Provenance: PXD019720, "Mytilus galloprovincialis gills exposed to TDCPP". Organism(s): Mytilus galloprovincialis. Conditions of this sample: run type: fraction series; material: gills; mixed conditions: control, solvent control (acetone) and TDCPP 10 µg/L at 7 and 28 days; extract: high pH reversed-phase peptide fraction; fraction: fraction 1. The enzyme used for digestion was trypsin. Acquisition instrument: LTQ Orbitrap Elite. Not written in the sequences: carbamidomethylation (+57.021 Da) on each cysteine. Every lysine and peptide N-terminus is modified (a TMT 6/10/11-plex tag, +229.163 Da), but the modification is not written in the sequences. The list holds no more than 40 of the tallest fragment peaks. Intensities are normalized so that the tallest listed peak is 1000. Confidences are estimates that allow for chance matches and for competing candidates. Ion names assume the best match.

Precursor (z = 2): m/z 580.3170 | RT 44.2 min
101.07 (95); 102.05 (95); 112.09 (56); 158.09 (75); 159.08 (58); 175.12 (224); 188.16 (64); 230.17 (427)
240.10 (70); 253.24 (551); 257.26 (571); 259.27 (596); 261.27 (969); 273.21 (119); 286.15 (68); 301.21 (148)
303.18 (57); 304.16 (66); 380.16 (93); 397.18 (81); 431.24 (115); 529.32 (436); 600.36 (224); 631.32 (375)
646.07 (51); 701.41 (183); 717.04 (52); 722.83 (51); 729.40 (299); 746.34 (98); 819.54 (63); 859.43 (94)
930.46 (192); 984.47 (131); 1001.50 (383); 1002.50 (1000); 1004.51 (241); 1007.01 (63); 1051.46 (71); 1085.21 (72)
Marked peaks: b3 529.32, cleaved tag 230.17, y5 631.32, b5 729.40, b4 600.36, y1 175.12, a5 701.41, b1 301.21, a1 273.21, y3 431.24, y6 746.34, immonium E 102.05, immonium Q 101.07, y7 859.43, y1-NH3 158.09, y2-NH3 286.15, y2 303.18, immonium R-NH3 112.09
Best match: ALDAEQQR 99%
Modified residues: only the fixed ones
Chemical formula: C45[13C]4H83N14[15N]O17
Precursor mass error: -0.1 ppm
Cleavages seen: 7 of 7
From protein: VWFA domain-containing protein (MGAL_10B006511, A0A8B6CSF4)
Location: 338-345
Species: Mytilus galloprovincialis
Order taken from the database: none